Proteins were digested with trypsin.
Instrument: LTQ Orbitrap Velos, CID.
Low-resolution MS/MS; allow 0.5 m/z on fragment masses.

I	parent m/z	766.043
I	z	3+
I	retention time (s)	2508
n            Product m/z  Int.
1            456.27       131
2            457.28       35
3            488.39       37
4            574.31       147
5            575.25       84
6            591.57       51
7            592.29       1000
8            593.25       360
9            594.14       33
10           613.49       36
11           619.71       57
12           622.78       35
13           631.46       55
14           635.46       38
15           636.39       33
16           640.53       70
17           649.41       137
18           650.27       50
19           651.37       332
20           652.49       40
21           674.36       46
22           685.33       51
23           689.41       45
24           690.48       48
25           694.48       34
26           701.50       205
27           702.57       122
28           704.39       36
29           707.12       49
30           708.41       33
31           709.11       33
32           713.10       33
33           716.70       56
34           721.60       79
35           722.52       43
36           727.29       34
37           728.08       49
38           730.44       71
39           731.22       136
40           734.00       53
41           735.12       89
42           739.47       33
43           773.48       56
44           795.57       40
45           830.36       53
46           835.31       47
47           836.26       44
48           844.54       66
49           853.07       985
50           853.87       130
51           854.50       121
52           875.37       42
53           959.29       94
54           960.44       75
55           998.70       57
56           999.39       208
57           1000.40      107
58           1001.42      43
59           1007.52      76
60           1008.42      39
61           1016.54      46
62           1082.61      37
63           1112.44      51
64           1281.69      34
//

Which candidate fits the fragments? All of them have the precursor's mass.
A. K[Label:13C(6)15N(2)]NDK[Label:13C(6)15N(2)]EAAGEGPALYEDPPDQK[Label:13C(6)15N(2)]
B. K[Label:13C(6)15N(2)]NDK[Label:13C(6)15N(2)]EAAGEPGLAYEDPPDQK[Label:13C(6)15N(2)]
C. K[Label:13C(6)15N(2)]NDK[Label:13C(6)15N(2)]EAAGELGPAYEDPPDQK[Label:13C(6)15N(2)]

K[Label:13C(6)15N(2)]NDK[Label:13C(6)15N(2)]EAAGEGPALYEDPPDQK[Label:13C(6)15N(2)], listed as A. Count of matched b and y ions: 18 for A, 16 for B and 16 for C.

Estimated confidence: high
Assigned peaks: 592.29: y5, 853.07: b16^2, 593.25: y5 13C, 999.39: y8, 574.31: y5-H2O, 649.41: b13^2, 731.22: b14^2, 1000.40: y8 13C, 959.29: b9, 1007.52: b19^2, 773.48: b7, 830.36: b8, 734.00: y13^2, 685.33: b6-NH3, 1112.44: y9, 1016.54: b10, 795.57: b15^2